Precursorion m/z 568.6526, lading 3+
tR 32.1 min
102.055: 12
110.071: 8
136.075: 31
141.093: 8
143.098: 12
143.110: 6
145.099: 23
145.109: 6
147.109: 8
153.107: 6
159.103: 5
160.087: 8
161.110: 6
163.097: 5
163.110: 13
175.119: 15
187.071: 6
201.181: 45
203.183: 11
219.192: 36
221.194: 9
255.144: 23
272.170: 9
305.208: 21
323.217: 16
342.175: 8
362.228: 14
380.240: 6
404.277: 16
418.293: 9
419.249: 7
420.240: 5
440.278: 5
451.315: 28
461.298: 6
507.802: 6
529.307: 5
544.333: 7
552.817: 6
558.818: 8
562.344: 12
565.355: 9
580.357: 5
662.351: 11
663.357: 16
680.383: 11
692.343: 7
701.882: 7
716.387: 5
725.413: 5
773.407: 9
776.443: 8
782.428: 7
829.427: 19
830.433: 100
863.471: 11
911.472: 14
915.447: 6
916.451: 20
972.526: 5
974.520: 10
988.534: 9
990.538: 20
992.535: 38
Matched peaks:
451.32,y1 +K[iTRAQ8plex]
565.36,y2 +N
680.38,y3 +D
404.28,b1 +[iTRAQ8plex]-V
461.30,b2 +G
562.34,b3 +T
725.41,b4 +Y
782.43,b5 +G
911.47,b6 +E
663.36,y3-NH3
776.44,y4-NH3
544.33,b3-H2O
102.06,immonium E
136.08,immonium Y
305.21,whole tag
Best candidate: [iTRAQ8plex]-VGTYGELDNK[iTRAQ8plex]
How sure: confident
Chemical formula: C61[13C]14H122N18[15N]2O24 | Monoisotopic mass: 1702.9351 Da | Error: +0.5 ppm | Bond coverage: 9 of 9 | Protein match: Dihydropyrimidine dehydrogenase [NADP(+)] (C7M84_010710, A0A3R7MVW4) | Neutral mass: 1702.936 Da | Cleavage: one end was not made by the enzyme | Order not shown by the fragments: none

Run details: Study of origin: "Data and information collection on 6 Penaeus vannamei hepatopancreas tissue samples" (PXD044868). Sample origin: Penaeus vannamei. Recorded for this sample: material: hepatopancreas; treatment: white spot syndrome virus infection; time: 12 h post infection. Protease for the digest: trypsin. Run on Q Exactive HF.